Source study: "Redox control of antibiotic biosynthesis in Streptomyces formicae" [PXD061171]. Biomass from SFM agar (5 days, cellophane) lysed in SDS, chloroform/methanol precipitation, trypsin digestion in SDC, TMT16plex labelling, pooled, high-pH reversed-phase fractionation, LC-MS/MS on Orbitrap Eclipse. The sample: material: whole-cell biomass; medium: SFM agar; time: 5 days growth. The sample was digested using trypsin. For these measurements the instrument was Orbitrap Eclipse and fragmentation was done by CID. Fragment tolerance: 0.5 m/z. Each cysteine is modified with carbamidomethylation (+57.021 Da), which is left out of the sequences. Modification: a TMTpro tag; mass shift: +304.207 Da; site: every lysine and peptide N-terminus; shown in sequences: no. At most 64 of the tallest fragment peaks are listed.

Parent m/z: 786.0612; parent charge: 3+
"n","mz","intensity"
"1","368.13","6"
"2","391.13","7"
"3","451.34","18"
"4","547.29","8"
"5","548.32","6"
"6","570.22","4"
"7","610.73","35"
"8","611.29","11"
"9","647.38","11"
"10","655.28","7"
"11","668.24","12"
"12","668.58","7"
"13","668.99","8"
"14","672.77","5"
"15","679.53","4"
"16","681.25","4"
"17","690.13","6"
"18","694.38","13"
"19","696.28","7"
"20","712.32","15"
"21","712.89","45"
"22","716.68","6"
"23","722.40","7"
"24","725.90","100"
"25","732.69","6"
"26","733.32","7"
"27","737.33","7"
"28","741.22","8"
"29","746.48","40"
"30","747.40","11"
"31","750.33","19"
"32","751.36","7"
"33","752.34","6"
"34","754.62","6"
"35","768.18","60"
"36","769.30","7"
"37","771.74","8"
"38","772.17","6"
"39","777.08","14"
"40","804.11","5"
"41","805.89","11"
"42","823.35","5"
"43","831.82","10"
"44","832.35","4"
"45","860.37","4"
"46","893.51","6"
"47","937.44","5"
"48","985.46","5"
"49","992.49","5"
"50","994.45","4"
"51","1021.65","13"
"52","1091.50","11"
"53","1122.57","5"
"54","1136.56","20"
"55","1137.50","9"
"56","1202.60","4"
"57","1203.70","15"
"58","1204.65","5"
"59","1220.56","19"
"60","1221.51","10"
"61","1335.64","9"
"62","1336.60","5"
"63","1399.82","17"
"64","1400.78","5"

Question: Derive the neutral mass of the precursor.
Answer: Using (m/z − 1.00728) × 3, the mass is 2355.162 Da.

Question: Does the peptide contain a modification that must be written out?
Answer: No, nothing to report.

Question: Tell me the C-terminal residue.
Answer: Arginine (R).

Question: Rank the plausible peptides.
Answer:
- GWVVFQDPEGNEFCVLR [99%]

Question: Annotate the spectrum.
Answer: {"547.29": "y4", "610.73": "y10++", "647.38": "b3", "668.24": "y11++", "694.38": "y5", "746.48": "b4", "747.40": "b4 isotope", "805.89": "y13++", "831.82": "b12++", "893.51": "b5", "937.44": "y7", "985.46": "b14++", "994.45": "y8", "1021.65": "b6", "1091.50": "b16++", "1136.56": "b7", "1137.50": "b7 isotope", "1202.60": "y10-H2O", "1220.56": "y10", "1221.51": "y10 isotope", "1335.64": "y11", "1336.60": "y11 isotope"}

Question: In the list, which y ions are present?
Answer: y4, y5, y7, y8, y10, y11 and y13.